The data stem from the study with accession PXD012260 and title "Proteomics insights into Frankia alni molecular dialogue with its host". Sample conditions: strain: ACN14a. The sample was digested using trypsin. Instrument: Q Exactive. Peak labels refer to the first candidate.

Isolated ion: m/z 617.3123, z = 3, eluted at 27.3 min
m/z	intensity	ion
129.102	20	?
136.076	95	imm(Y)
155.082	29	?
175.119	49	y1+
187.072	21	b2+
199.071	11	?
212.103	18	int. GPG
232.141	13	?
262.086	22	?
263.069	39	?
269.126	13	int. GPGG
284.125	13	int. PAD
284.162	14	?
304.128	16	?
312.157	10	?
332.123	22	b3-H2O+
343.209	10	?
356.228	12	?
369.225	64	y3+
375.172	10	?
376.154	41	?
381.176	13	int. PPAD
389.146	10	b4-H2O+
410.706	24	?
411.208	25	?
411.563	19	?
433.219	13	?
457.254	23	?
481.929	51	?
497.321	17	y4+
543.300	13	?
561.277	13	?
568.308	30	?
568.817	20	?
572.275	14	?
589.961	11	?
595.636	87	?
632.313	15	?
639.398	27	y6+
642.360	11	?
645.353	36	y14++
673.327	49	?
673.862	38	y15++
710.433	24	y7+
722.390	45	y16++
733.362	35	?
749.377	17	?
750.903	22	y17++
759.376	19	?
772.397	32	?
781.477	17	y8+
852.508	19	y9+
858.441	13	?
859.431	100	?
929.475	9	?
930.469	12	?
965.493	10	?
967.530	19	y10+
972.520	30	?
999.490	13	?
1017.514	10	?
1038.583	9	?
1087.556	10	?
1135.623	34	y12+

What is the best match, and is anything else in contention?
EGYGPGGPPADAAAAAKPPR (99%)

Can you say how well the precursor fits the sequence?
The calculated value is m/z 617.3112, and the resulting error is +1.7 ppm.

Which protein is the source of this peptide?
DUF2993 domain-containing protein (FRAAL1579, Q0RQE1), residues 12 to 31.